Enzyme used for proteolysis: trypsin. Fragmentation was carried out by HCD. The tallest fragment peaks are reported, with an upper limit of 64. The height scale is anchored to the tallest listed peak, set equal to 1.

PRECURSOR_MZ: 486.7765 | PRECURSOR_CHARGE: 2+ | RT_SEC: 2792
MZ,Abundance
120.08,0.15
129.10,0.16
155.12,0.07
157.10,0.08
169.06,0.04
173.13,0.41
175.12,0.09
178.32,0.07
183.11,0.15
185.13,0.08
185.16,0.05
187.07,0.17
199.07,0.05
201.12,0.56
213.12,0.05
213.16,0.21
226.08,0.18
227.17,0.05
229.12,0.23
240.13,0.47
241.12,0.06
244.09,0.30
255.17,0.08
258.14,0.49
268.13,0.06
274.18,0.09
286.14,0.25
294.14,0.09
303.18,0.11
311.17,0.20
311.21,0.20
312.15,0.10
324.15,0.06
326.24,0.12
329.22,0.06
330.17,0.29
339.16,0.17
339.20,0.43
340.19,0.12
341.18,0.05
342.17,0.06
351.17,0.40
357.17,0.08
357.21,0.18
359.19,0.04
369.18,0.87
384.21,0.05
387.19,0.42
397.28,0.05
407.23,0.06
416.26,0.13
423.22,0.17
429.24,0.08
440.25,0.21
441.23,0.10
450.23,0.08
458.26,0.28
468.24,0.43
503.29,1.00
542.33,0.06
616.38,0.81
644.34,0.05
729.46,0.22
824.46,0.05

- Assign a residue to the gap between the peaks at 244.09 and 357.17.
  The match is leucine or isoleucine (L/I): gap 113.08, residue mass 113.08.

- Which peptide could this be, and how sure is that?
  ENILSIQR [99%]

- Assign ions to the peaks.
  175.12 y1
226.08 b2-H2O
244.09 b2
303.18 y2
339.16 b3-H2O
357.17 b3
416.26 y3
503.29 y4
616.38 y5
729.46 y6

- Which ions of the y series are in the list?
  y1, y2, y3, y4, y5 and y6.